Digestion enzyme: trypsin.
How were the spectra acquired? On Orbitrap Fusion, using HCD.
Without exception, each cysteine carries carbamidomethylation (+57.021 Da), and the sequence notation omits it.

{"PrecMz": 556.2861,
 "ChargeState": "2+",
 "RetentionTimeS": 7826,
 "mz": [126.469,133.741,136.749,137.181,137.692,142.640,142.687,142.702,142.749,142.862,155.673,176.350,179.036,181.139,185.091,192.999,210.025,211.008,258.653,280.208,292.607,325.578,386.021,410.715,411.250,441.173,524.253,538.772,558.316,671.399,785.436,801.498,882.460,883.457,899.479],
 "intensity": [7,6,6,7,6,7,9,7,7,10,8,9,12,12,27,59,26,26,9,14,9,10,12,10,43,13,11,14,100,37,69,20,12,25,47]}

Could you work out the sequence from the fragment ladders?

The precursor sits at m/z 556.2861 with charge 2+, so the neutral mass is 1110.558 Da.

In the y series, reading runs from the C-terminus and begins at water plus a proton (19.018):
y1 181.139: +162.121 = R(+6.02)
y2 280.208: +99.069 = V
y3 411.250: +131.042 = M
y4 558.316: +147.066 = F
y5 671.399: +113.083 = L/I
y6 785.436: +114.037 = N
y7 899.479: +114.043 = N
From the last y ion to the intact peptide (MH+): 212.09 = a gap consistent with D + P

Combined: [212.09 Da]NNLFMVR(+6). These steps give only the mass of each gap. L = Leu or Ile.

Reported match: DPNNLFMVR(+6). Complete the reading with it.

DP weighs 212.080, for the gap of 212.09.
Whole peptide: calculated 1110.559 Da, measured 1110.558.

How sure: 99%
Marked peaks: y4 at 558.316, y6 at 785.436, y7 at 899.479, y3 at 411.250, y5 at 671.399, a2 at 185.091, y2 at 280.208, b4 at 441.173, y7-NH3 at 882.460, y1 at 181.139